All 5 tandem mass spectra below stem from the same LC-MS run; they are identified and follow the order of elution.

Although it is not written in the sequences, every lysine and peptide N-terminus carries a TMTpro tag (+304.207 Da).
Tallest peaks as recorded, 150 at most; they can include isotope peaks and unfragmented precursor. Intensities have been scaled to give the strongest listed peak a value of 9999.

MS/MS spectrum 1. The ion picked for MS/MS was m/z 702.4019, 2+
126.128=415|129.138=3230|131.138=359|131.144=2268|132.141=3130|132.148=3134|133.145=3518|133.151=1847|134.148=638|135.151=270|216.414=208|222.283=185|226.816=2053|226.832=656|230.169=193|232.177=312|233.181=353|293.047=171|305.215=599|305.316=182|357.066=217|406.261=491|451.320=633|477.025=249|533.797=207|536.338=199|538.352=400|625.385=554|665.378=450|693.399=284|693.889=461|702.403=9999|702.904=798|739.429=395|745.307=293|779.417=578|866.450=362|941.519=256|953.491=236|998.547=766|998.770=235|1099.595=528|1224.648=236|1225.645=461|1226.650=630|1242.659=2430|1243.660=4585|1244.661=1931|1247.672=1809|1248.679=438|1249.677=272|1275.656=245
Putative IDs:
  TGTTNSSK - 99%
Peak identities: y1 = 451.320 | y2 = 538.352 | y3 = 625.385 | y4 = 739.429 | y6 = 941.519 | y7 = 998.547 | b1 = 406.261 | b4 = 665.378 | b5 = 779.417 | b6 = 866.450 | b7 = 953.491 | a3 = 536.338 | parent-H2O++ = 693.399 | parent-NH3++ = 693.889 | parent++ = 702.403 | intact tag = 305.215 | reporter ion = 126.128 | reporter ion = 129.138 | reporter ion = 131.138 | reporter ion = 131.144 | reporter ion = 132.141 | reporter ion = 132.148 | reporter ion = 133.145 | reporter ion = 133.151 | reporter ion = 134.148 | reporter ion = 135.151 | parent++ isotope = 702.904

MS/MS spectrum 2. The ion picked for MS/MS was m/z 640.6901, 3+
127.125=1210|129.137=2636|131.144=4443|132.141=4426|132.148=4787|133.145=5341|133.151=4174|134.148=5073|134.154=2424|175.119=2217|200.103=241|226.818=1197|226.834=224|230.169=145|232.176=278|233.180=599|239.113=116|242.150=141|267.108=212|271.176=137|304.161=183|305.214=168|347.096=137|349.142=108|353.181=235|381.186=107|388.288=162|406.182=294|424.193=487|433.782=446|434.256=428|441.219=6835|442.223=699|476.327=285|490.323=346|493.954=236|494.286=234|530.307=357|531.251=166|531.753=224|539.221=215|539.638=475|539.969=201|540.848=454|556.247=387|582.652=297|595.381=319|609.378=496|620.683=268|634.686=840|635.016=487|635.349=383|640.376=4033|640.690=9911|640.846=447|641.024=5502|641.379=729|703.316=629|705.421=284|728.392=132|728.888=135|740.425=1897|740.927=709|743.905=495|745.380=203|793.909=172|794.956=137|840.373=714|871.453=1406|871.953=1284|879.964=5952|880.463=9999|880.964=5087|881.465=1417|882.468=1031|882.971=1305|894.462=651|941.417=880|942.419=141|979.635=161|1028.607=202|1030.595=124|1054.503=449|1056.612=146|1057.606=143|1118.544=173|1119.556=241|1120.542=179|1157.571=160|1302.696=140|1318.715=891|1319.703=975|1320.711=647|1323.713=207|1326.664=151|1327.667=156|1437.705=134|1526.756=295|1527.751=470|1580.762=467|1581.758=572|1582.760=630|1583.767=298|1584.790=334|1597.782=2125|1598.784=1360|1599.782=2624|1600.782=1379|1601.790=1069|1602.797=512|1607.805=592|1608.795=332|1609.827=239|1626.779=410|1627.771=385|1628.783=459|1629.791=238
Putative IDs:
  EKITHFDHER - 99%
Peak identities: y1 = 175.119 | y2 = 304.161 | y3 = 441.219 | y4 = 556.247 | y5 = 703.316 | y6 = 840.373 | y7 = 941.417 | y8 = 1054.503 | y9++ = 743.905 | b1 = 434.256 | b2++ = 433.782 | b3 = 979.635 | b3++ = 490.323 | b4++ = 540.848 | b5++ = 609.378 | b7++ = 740.425 | y3-NH3 = 424.193 | y4-NH3 = 539.221 | parent-H2O+++ = 634.686 | parent+++ = 640.690 | intact tag = 305.214 | reporter ion = 127.125 | reporter ion = 129.137 | reporter ion = 131.144 | reporter ion = 132.141 | reporter ion = 132.148 | reporter ion = 133.145 | reporter ion = 133.151 | reporter ion = 134.148 | reporter ion = 134.154 | y3 isotope = 442.223 | parent-H2O+++ isotope = 635.016 | parent-H2O+++ 2nd isotope = 635.349 | parent+++ isotope = 641.024 | b7++ isotope = 740.927 | y7 isotope = 942.419

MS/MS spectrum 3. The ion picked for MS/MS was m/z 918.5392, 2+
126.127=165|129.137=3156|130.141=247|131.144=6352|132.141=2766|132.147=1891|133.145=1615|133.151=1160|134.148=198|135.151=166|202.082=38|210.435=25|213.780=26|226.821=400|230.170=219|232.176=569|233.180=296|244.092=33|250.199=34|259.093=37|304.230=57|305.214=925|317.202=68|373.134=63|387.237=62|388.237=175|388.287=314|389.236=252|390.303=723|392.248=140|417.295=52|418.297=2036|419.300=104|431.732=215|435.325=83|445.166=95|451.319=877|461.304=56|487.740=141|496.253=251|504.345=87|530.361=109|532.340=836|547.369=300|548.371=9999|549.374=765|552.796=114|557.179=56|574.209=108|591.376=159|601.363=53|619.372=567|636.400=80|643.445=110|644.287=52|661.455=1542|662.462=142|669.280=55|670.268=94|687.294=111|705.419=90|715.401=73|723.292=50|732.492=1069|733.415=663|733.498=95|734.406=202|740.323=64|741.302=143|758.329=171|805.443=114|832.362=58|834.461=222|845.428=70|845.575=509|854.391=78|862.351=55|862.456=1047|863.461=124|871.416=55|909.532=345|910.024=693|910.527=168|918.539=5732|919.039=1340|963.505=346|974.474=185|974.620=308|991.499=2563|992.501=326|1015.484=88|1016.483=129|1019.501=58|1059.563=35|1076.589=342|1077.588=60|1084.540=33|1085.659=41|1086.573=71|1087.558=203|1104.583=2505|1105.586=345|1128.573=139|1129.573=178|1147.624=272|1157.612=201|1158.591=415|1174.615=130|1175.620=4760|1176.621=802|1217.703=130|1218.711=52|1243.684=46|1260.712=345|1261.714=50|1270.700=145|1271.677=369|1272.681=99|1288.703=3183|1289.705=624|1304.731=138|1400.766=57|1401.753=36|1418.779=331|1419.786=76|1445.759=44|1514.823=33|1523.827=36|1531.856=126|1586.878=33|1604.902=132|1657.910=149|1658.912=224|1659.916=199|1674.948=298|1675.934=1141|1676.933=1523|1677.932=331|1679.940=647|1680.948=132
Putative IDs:
  INSNEELALPK - 99%
Peak identities: y1 = 451.319 | y2 = 548.371 | y3 = 661.455 | y4 = 732.492 | y5 = 845.575 | y6 = 974.620 | y8 = 1217.703 | y9 = 1304.731 | y10 = 1418.779 | b1 = 418.297 | b2 = 532.340 | b3 = 619.372 | b4 = 733.415 | b5 = 862.456 | b6 = 991.499 | b7 = 1104.583 | b8 = 1175.620 | b9 = 1288.703 | y2-H2O = 530.361 | y3-H2O = 643.445 | y7-H2O = 1085.659 | y10-H2O = 1400.766 | b3-H2O = 601.363 | b4-H2O = 715.401 | b5-NH3 = 845.428 | b6-NH3 = 974.474 | b7-H2O = 1086.573 | b7-NH3 = 1087.558 | b8-H2O = 1157.612 | b8-NH3 = 1158.591 | b9-H2O = 1270.700 | b9-NH3 = 1271.677 | a1 = 390.303 | a2 = 504.345 | a3 = 591.376 | a4 = 705.419 | a5 = 834.461 | a6 = 963.505 | a7 = 1076.589 | a8 = 1147.624 | a9 = 1260.712 | parent-H2O++ = 909.532 | parent-NH3++ = 910.024 | parent++ = 918.539 | int NS = 202.082 | int NE = 244.092 | int EE = 259.093 | int NEE = 373.134 | int NSNE = 445.166 | intact tag = 305.214 | reporter ion = 126.127 | reporter ion = 129.137 | reporter ion = 130.141 | reporter ion = 131.144 | reporter ion = 132.141 | reporter ion = 132.147 | reporter ion = 133.145 | reporter ion = 133.151 | reporter ion = 134.148 | reporter ion = 135.151 | b1 isotope = 419.300 | y2 isotope = 549.374 | y3 isotope = 662.462 | y4 isotope = 733.498 | b5 isotope = 863.461 | parent-NH3++ isotope = 910.527 | parent++ isotope = 919.039 | b6 isotope = 992.501 | a7 isotope = 1077.588 | b7 isotope = 1105.586 | b8 isotope = 1176.621 | y8 isotope = 1218.711 | a9 isotope = 1261.714 | b9-NH3 isotope = 1272.681 | b9 isotope = 1289.705 | y10 isotope = 1419.786

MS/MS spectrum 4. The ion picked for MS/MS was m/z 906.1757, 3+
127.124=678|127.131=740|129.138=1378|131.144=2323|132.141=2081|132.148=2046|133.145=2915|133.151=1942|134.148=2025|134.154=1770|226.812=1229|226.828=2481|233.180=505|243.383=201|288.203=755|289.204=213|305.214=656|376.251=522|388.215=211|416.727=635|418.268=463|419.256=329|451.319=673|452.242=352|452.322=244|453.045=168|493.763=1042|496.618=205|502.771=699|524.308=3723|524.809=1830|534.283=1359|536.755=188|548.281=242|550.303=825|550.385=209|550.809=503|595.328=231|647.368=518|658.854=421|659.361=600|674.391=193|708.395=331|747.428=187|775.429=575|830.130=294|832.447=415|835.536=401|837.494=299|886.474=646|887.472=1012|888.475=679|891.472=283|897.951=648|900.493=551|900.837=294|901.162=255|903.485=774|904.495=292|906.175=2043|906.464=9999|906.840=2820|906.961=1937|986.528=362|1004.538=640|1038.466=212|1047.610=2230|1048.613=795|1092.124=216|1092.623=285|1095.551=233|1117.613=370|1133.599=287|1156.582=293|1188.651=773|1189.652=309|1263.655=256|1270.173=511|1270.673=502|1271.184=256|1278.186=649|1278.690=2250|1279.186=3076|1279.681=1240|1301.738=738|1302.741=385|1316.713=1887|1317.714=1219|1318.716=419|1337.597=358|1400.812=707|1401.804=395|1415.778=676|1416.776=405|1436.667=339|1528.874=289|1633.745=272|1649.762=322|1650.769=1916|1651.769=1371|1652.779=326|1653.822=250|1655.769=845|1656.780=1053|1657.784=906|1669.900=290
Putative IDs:
  NDLQGATLAIVPGDPDRVEK - 98%
Peak identities: y1 = 451.319 | y4 = 835.536 | y4++ = 418.268 | y6 = 1047.610 | y6++ = 524.308 | y9 = 1316.713 | y9++ = 658.854 | y10 = 1415.778 | y10++ = 708.395 | y11 = 1528.874 | y18++ = 1092.124 | b1 = 419.256 | b2 = 534.283 | b3 = 647.368 | b4 = 775.429 | b5 = 832.447 | b6 = 903.485 | b7 = 1004.538 | b8 = 1117.613 | b9 = 1188.651 | b10 = 1301.738 | b11 = 1400.812 | b14 = 1669.900 | b19++ = 1133.599 | b7-H2O = 986.528 | a4 = 747.428 | parent-NH3+++ = 900.493 | parent+++ = 906.175 | intact tag = 305.214 | reporter ion = 127.124 | reporter ion = 127.131 | reporter ion = 129.138 | reporter ion = 131.144 | reporter ion = 132.141 | reporter ion = 132.148 | reporter ion = 133.145 | reporter ion = 133.151 | reporter ion = 134.148 | reporter ion = 134.154 | y1 isotope = 452.322 | y6++ isotope = 524.809 | y9++ isotope = 659.361 | b6 isotope = 904.495 | y6 isotope = 1048.613 | y18++ isotope = 1092.623 | b9 isotope = 1189.652 | b10 isotope = 1302.741 | y9 isotope = 1317.714 | y9 2nd isotope = 1318.716 | b11 isotope = 1401.804 | y10 isotope = 1416.776

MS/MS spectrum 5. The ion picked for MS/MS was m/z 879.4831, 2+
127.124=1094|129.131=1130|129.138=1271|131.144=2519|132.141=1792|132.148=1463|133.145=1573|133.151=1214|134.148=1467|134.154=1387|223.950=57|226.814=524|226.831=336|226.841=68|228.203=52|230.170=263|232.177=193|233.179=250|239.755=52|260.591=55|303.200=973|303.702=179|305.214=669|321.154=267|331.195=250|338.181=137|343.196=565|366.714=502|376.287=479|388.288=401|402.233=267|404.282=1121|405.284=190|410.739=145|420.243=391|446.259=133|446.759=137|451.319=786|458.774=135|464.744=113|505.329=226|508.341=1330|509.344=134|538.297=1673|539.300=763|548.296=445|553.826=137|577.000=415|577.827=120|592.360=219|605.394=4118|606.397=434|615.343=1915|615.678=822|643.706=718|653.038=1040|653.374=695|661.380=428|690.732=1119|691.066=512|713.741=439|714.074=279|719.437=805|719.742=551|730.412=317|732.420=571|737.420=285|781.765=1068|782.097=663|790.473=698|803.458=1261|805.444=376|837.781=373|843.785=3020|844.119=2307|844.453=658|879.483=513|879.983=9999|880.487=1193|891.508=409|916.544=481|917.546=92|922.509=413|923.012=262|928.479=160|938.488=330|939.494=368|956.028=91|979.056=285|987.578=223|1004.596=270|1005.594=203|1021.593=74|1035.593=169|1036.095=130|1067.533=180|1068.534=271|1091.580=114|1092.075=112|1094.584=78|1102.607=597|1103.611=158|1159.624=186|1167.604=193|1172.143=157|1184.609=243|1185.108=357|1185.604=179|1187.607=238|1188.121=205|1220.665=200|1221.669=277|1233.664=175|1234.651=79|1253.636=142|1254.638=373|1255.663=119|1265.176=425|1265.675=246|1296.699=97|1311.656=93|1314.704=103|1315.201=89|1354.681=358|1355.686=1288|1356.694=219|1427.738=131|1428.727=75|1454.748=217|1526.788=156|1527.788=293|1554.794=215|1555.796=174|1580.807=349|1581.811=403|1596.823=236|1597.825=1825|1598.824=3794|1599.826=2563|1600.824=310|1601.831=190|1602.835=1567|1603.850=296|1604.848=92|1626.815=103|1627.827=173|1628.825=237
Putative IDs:
  VTSVEAITDTVYR - 90%
Peak identities: y2 = 338.181 | y4 = 538.297 | y8 = 938.488 | y9 = 1067.533 | y11 = 1253.636 | y12 = 1354.681 | b1 = 404.282 | b2 = 505.329 | b3 = 592.360 | b6 = 891.508 | b7 = 1004.596 | b9 = 1220.665 | y2-NH3 = 321.154 | a1 = 376.287 | parent++ = 879.483 | intact tag = 305.214 | reporter ion = 127.124 | reporter ion = 129.131 | reporter ion = 129.138 | reporter ion = 131.144 | reporter ion = 132.141 | reporter ion = 132.148 | reporter ion = 133.145 | reporter ion = 133.151 | reporter ion = 134.148 | reporter ion = 134.154 | b1 isotope = 405.284 | y4 isotope = 539.300 | y8 isotope = 939.494 | b7 isotope = 1005.594 | b9 isotope = 1221.669

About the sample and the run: Enzymatic digestion was performed using trypsin. Acquisition was done on Orbitrap Fusion Lumos.